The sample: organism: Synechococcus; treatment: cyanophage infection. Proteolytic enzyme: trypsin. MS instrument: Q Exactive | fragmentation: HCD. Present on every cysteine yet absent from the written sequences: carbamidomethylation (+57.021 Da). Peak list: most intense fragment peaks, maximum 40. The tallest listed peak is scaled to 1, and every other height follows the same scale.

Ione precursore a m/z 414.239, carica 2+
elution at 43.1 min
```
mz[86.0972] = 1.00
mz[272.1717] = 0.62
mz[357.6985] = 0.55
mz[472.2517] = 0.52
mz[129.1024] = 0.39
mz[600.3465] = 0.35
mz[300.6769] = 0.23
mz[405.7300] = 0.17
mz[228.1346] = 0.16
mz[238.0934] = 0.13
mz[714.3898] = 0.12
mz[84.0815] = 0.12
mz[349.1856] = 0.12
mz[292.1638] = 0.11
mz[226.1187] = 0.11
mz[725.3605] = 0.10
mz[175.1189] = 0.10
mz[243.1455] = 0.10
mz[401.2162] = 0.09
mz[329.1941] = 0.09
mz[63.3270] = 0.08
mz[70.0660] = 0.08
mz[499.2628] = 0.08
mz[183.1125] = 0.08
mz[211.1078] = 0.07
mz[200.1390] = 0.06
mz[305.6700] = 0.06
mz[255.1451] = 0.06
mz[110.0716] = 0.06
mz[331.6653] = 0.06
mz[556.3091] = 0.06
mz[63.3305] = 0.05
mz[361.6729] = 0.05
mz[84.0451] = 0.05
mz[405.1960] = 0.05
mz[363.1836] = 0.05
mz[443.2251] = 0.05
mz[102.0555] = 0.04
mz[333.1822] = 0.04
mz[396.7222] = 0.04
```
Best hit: INKAEPR (99%)
Theoretical neutral mass: 826.4661 Da
Matched intensity: 76%
Bonds covered: 6 of 6
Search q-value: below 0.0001
Measured neutral mass: 826.463 Da
Peak labels: 70.0660 is P immonium; 84.0451 is E-H2O immonium; 84.0815 is K-NH3 immonium; 86.0972 is L/I immonium; 102.0555 is E immonium; 175.1189 is y1; 200.1390 is a2; 211.1078 is b2-NH3; 228.1346 is b2; 243.1455 is NK internal; 255.1451 is y2-NH3; 272.1717 is y2; 292.1638 is y5-NH3^2+; 300.6769 is y5^2+; 349.1856 is y6-NH3^2+; 357.6985 is y6^2+; 401.2162 is y3; 405.7300 is prec-NH3^2+; 443.2251 is NKAE internal; 472.2517 is y4; 556.3091 is b5; 600.3465 is y5; 714.3898 is y6